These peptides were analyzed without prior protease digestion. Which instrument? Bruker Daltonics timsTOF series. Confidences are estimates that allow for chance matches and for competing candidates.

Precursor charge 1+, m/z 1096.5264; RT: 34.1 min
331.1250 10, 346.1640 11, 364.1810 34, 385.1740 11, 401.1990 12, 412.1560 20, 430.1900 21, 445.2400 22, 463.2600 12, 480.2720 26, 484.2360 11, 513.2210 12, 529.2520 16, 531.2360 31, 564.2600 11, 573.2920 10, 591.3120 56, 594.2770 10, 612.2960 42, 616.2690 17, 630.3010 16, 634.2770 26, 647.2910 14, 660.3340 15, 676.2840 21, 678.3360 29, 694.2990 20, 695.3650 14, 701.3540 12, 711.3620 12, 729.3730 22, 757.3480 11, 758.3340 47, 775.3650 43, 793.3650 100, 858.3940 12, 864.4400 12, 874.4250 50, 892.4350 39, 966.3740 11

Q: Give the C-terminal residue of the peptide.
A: W (tryptophan).

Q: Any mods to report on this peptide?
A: None.

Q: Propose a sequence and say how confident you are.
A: VYTVQSDVW (0.99)

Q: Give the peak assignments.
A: 331.1250 (int. QSD) | 364.1810 (b3) | 430.1900 (int. VQSD) | 445.2400 (b4-18) | 463.2600 (b4) | 573.2920 (b5-18) | 591.3120 (b5) | 616.2690 (y5-18) | 634.2770 (y5) | 660.3340 (b6-18) | 678.3360 (b6) | 775.3650 (b7-18) | 793.3650 (b7) | 864.4400 (a8) | 874.4250 (b8-18) | 892.4350 (b8)

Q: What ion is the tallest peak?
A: m/z: 793.3650 | Ion: b7 | Description: the first 7 residues (VYTVQSD), charge 1+